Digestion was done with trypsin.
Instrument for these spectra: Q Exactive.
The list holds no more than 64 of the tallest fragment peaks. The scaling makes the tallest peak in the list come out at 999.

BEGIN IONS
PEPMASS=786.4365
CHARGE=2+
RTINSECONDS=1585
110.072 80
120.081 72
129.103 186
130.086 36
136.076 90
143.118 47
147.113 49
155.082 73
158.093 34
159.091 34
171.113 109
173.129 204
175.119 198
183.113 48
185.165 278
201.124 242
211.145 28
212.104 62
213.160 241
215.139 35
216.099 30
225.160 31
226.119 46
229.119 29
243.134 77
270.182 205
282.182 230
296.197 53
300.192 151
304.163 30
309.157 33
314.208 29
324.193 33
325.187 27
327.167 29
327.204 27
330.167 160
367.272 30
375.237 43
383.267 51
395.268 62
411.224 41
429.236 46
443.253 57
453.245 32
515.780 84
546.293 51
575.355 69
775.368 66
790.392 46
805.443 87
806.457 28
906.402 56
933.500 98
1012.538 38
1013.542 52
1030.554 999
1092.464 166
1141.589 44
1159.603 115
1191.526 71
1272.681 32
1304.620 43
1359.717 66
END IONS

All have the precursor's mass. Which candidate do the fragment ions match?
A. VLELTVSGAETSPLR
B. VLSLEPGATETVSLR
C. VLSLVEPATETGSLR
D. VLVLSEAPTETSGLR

(B)
b and y ions that find a matching peak: 3 for A, 12 for B, 7 for C and 3 for D.

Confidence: near certain, 99%
Marked peaks: int(PG) (155.082), y1-NH3 (158.093), int(LS-CO) (173.129), y1 (175.119), int(LS-H2O) (183.113), a2 (185.165), int(LS) (201.124), b2 (213.160), int(LE-CO) (215.139), int(PGA) (226.119), int(LE) (243.134), b3-H2O (282.182), int(LSL-H2O) (296.197), b3 (300.192), int(LSL) (314.208), int(PGAT) (327.167), int(SLE) (330.167), y3 (375.237), b4-H2O (395.268), int(LSLE) (443.253), y10²⁺ (515.780), y5 (575.355), y7 (805.443), y9 (933.500), y10-H2O (1012.538), y10 (1030.554), y11-H2O (1141.589), y11 (1159.603), y12 (1272.681), y13 (1359.717)